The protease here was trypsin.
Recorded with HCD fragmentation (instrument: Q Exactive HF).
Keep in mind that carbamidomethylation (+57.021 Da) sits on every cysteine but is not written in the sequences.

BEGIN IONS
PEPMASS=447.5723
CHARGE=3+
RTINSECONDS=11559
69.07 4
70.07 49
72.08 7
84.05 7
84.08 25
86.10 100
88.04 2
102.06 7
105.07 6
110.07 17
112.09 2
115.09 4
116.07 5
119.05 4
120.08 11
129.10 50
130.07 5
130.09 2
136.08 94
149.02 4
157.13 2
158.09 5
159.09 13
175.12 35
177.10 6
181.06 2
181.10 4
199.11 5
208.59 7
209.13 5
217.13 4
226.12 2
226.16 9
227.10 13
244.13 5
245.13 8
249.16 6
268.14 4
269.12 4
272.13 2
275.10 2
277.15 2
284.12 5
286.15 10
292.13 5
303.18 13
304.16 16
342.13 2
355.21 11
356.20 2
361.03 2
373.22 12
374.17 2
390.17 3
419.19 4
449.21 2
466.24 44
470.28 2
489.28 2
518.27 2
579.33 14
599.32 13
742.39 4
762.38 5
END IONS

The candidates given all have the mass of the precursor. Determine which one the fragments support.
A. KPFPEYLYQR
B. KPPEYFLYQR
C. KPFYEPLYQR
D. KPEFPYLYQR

A, KPFPEYLYQR. A count of matched b and y ions gives 10 for A, 6 for B, 7 for C and 8 for D.

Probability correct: 99%
Labelled peaks: {"70.07": "imm P", "84.05": "imm E-H2O", "84.08": "imm K-NH3", "86.10": "imm L/I", "102.06": "imm E", "105.07": "b2-NH3++", "112.09": "imm R-NH3", "120.08": "imm F", "136.08": "imm Y", "158.09": "y1-NH3", "175.12": "y1", "199.11": "int. PE-CO", "209.13": "b2-NH3", "217.13": "int. PF-CO", "226.16": "b2", "227.10": "int. PE", "245.13": "int. PF", "249.16": "int. YL-CO", "277.15": "int. YL", "286.15": "y2-NH3", "292.13": "int. YQ", "303.18": "y2", "355.21": "b3-H2O", "373.22": "b3", "374.17": "int. FPE", "390.17": "int. PEY", "449.21": "y3-NH3", "466.24": "y3", "470.28": "b4", "579.33": "y4", "599.32": "b5", "742.39": "y5", "762.38": "b6"}